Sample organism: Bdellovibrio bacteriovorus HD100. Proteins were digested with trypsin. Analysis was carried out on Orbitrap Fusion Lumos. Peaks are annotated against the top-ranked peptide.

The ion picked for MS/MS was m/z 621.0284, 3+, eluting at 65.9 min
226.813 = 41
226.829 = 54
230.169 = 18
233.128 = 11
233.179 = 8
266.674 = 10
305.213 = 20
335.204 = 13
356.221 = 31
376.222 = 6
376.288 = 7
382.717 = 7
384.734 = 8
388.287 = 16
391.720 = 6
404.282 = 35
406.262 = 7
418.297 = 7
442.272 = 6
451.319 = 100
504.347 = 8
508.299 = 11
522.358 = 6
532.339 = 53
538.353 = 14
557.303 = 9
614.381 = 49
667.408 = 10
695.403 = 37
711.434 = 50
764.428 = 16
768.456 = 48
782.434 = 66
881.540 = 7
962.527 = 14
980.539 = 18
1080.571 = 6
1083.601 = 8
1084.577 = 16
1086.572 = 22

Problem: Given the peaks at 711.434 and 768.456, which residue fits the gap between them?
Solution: Delta = 57.022; match: glycine (G) (residue mass 57.021).

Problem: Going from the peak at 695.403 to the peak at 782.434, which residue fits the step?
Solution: Here the gap is 87.031, a match for serine (S) with its residue mass of 87.032.

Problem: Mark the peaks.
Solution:
y1 +K[TMTpro] 451.32
y2 +Y 614.38
y3 +P 711.43
y3(2+) 356.22
y4 +G 768.46
y4(2+) 384.73
y5 +L 881.54
b1 +[TMTpro]-V 404.28
b2 +Q 532.34
b3 +Y 695.40
b4 +S 782.43
b6 +PT 980.54
y4-17(2+) 376.22
b4-18 764.43
b6-18 962.53
a1 376.29
a2 504.35
a3 667.41
intact tag 305.21

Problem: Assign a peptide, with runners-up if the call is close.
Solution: [TMTpro]-VQYSPTLGPYK[TMTpro] (99%)

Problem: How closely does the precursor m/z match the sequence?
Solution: The theoretical m/z is 621.0287, which gives an error of -0.5 ppm.

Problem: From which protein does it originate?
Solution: Glutamate dehydrogenase (Bd0717, Q6MPX2), residues 66 to 76.